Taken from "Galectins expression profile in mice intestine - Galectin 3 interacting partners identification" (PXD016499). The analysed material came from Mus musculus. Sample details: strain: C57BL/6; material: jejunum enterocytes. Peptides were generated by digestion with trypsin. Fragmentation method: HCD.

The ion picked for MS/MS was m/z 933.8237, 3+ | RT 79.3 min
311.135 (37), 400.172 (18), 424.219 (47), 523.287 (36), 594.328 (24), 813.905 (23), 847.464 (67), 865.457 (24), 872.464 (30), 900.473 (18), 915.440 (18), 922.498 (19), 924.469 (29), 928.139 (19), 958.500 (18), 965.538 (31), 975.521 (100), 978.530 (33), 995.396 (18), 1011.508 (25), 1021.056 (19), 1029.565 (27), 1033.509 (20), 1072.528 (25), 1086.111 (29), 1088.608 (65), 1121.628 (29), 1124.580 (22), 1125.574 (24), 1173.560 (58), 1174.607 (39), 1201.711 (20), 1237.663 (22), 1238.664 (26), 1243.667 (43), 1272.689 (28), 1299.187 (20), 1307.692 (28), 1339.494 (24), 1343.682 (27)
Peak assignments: 847.464: y7, 975.521: y8, 1088.608: y9, 965.538: y17++, 1029.565: y18++, 1086.111: y19++, 1121.628: y20++, 1243.667: y22++, 1307.692: y23++, 958.500: y8-NH3, 1021.056: y18-NH3++, 1299.187: y23-NH3++, 1011.508: b19-H2O++, 928.139: precursor-NH3+++
Call: GQQDEALQSLKEAEALIQSEQLSKR, fairly high, 90%
PTMs: none; Calculated monoisotopic mass: 2798.4410 Da; Precursor mass error: +2.9 ppm; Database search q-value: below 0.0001; Stretches of unproven order: G1-Q2, D4-E5, S9-L16, S19-R25